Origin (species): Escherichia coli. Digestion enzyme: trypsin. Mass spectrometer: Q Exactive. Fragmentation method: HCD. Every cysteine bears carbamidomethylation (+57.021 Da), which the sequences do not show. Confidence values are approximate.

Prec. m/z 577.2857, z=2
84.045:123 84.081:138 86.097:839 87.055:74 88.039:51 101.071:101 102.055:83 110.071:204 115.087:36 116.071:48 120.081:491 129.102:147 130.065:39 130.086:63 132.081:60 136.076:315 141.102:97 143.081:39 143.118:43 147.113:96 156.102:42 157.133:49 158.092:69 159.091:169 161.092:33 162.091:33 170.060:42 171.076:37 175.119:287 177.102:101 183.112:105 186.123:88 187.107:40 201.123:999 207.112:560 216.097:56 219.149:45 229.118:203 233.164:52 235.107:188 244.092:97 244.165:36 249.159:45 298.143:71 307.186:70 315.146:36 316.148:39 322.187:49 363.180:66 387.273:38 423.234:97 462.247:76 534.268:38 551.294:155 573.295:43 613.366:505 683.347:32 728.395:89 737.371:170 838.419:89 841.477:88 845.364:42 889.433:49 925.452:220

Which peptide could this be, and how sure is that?
DLSTWQTFR (confidence 99%)

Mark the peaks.
y1+ (175.119), y2+ (322.187), y3+ (423.234), y4+ (551.294), y5+ (737.371), y6+ (838.419), y7+ (925.452), b2+ (229.118), b3+ (316.148), y1-NH3+ (158.092), y4-NH3+ (534.268), b3-H2O+ (298.143), a1+ (88.039), a2+ (201.123), internal-WQ (315.146), immonium Q-NH3 (84.045), immonium L/I (86.097), immonium Q (101.071), immonium F (120.081), immonium W (159.091)

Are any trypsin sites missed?
No missed cleavages.